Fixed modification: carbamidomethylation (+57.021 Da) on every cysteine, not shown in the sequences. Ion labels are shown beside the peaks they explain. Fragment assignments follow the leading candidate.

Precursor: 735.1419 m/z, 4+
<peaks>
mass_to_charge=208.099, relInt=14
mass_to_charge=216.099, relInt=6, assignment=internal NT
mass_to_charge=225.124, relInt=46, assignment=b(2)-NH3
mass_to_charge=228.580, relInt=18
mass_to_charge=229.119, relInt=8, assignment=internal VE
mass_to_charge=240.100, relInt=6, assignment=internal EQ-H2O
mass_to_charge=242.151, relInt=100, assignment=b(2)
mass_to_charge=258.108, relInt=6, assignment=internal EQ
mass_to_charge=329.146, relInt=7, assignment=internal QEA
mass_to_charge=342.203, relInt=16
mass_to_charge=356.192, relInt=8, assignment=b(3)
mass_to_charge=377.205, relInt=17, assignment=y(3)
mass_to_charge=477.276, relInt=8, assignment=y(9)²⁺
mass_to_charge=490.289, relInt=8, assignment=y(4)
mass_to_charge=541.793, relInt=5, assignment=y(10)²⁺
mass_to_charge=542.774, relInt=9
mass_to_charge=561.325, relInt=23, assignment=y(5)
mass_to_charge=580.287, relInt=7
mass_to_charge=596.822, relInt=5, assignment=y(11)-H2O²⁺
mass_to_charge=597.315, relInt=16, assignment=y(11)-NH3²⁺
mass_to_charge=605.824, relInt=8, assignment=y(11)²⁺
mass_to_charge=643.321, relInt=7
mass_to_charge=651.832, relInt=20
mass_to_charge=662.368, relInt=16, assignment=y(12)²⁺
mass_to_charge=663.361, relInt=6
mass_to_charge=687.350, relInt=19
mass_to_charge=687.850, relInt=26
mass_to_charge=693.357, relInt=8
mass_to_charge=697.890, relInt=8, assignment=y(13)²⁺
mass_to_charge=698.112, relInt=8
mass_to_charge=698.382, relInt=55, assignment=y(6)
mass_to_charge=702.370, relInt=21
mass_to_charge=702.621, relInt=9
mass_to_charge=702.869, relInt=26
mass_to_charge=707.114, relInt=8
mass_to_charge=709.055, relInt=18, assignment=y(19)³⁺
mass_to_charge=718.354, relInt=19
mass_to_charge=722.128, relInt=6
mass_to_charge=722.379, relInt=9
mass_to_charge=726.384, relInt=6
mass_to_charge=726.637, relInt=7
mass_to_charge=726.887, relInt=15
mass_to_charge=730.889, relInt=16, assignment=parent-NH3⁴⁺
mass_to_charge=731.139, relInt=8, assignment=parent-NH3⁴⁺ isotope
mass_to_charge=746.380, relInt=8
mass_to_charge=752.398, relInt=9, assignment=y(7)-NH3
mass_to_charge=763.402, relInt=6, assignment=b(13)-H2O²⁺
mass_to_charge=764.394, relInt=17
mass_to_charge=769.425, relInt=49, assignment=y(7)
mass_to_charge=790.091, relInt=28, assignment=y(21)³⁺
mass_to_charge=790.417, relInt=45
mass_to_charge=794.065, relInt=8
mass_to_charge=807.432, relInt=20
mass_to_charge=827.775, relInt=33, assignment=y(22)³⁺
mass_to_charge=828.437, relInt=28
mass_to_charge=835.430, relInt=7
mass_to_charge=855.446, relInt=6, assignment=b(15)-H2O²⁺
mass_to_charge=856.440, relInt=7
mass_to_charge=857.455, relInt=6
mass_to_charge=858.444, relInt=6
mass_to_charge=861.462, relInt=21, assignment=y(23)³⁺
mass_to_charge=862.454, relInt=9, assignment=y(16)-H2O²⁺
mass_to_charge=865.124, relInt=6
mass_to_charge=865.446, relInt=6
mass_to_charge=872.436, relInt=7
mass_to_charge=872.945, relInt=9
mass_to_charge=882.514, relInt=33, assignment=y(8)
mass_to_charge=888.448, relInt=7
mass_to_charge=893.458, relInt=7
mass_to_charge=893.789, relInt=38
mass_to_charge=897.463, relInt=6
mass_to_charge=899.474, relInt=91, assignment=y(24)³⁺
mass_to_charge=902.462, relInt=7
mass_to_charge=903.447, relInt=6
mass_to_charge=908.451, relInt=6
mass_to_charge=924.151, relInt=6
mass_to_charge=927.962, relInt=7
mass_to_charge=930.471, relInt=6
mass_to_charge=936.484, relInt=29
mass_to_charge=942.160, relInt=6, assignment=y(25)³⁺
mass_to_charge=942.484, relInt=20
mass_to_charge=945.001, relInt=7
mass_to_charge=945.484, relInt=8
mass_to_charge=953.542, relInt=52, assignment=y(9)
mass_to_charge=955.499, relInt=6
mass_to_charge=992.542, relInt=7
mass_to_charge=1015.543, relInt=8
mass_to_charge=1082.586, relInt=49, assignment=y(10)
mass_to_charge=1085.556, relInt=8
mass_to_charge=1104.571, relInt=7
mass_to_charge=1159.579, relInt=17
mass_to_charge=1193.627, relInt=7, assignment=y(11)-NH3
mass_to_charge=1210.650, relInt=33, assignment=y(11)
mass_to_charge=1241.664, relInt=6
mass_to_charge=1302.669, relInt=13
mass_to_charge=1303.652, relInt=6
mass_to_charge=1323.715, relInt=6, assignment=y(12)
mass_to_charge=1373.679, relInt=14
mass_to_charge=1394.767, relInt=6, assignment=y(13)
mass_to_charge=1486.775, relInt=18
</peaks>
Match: LQNTLNEQRVEFAALQEALAHALTEK, secure
Elemental formula: C128H209N37O42
Theoretical neutral mass: 2936.5356 Da
Matched intensity: 54%
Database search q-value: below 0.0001
Order not fixed by the main ion series: N6-E7, Q8-A13, T24-K26

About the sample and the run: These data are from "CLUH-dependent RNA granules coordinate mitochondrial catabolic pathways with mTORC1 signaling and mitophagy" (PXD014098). The sample material stems from Mus musculus. Sample details: material: primary hepatocytes; genotype: liver-specific Cluh knockout. Cleavage enzyme: trypsin. The mass spectrometer used was Q Exactive, with HCD as the fragmentation method.